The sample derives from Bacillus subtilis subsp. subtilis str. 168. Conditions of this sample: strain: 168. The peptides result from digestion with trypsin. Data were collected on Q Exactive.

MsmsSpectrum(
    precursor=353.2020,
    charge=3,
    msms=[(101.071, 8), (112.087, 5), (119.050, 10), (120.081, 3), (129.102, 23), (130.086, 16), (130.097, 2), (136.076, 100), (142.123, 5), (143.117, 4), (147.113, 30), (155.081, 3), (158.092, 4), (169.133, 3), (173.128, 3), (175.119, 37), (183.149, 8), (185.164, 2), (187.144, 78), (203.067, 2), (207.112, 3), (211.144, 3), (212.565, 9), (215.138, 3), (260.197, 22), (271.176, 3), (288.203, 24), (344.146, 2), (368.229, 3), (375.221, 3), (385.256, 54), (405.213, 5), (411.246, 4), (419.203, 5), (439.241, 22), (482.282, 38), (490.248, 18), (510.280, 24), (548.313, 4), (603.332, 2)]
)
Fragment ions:
136.076,immonium Y
385.256,y3+
482.282,a6+
175.119,y1+
510.280,b6+
288.203,y2+
439.241,b5+
183.149,int(PL-CO)
112.087,immonium R-NH3
158.092,y1-NH3+
411.246,a5+
368.229,y3-NH3+
211.144,int(PL)
271.176,y2-NH3+
155.081,int(PG)
Candidate: RPGAGAYPLR (firm)
Mass error: +1.2 ppm; Backbone bonds with an ion: 5 of 9; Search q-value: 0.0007; From protein: Putative formate dehydrogenase YrhE (yrhE, Q795Y4); Location: 581-590; Residues the ladder does not order: R1-G5